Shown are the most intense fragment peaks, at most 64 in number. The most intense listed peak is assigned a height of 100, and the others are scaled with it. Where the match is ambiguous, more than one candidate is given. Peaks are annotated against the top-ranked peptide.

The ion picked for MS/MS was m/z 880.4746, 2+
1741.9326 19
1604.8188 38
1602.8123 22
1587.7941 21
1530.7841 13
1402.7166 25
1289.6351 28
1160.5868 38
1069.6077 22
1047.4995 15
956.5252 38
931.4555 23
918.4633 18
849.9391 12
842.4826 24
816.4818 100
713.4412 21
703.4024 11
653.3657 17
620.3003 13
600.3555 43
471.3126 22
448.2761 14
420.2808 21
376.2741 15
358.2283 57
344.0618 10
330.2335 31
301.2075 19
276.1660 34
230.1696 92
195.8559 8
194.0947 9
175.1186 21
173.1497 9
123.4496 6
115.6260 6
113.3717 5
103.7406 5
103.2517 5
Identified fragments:
175.12 → y1
276.17 → y2
620.30 → y5
918.46 → y8
1047.50 → y9
1160.59 → y10
1289.64 → y11
1402.72 → y12
358.23 → b1
471.31 → b2
600.36 → b3
713.44 → b4
842.48 → b5
956.53 → b6
1069.61 → b7
330.23 → a1
230.17 → tag ion
Match: [TMT6plex]-QLELENLASQETR
Assignment confidence: 0.99
Modifications: a TMT 6/10/11-plex tag on the N-terminus
Chemical formula: C71[13C]4H127N20[15N]O27
Calculated mass: 1758.9315 Da
Matched intensity: 57%
Bonds covered: 10 of 12
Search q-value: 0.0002
Protein: Tyrosine-protein phosphatase non-receptor type (PTPN1, A0A8C0S9Y1)
Protein positions: 157-169
Neutral mass: 1758.935 Da
Order not shown by the fragments: S9-E11

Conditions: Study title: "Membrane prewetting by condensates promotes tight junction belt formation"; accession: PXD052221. The sample was obtained from Canis lupus familiaris. Cleaved with trypsin. For these measurements the instrument was Orbitrap Fusion Lumos.